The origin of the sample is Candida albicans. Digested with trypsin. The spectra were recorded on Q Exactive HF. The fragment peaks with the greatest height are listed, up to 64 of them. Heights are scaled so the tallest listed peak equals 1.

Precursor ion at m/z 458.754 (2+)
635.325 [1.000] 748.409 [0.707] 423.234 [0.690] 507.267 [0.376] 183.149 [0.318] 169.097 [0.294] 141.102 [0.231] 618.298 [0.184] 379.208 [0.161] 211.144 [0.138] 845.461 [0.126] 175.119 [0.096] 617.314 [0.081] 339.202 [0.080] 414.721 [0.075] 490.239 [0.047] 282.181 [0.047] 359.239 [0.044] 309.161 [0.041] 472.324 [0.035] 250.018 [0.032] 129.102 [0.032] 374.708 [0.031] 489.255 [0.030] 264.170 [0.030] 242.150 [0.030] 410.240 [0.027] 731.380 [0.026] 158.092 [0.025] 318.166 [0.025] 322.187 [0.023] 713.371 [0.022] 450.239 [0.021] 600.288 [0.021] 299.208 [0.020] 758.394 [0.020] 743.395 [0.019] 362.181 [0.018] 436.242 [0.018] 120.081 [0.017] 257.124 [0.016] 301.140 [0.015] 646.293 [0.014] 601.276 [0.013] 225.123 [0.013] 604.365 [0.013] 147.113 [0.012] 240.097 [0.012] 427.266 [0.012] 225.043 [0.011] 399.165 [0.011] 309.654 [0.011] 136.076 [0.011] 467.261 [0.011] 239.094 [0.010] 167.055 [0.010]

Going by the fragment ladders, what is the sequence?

The neutral mass of the precursor (m/z 458.754, 2+) is 915.493 Da.

The y series goes from the C-terminus, and its starting value is water plus a proton (19.018):
y1 175.119: +156.101 = R
y2 322.187: +147.068 = F
y3 379.208: +57.021 = G
y4 507.267: +128.059 = Q
y5 635.325: +128.058 = Q
y6 748.409: +113.084 = L/I
y7 845.461: +97.052 = P
How far from the last y ion to MH+? 71.04 = A

Start at 1.007 (a proton) and follow the b series from the N-terminus:
b2 169.097: +168.090 = a gap, perhaps A + P
b3 282.181: +113.084 = L/I
b4 410.240: +128.059 = Q

With a calculated mass of 915.493 Da, APIQQGFR is the matched peptide. Telling L from I takes more than these masses.

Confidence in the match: near certain
Identified fragments: 175.119 y_1 +R | 322.187 y_2 +F | 379.208 y_3 +G | 507.267 y_4 +Q | 635.325 y_5 +Q | 318.166 y_5^2 | 748.409 y_6 +I | 374.708 y_6^2 | 845.461 y_7 +P | 423.234 y_7^2 | 169.097 b_2 +AP | 282.181 b_3 +I | 410.240 b_4 +Q | 158.092 y_1-17 | 362.181 y_3-17 | 489.255 y_4-18 | 490.239 y_4-17 | 618.298 y_5-17 | 309.654 y_5-17^2 | 731.380 y_6-17 | 414.721 y_7-17^2 | 264.170 b_3-18 | 141.102 a_2 | 450.239 precursor-17^2 | 183.149 int PI-28 | 211.144 int PI | 242.150 int IQ | 257.124 int QQ | 339.202 int PIQ | 467.261 int PIQQ | 120.081 F immonium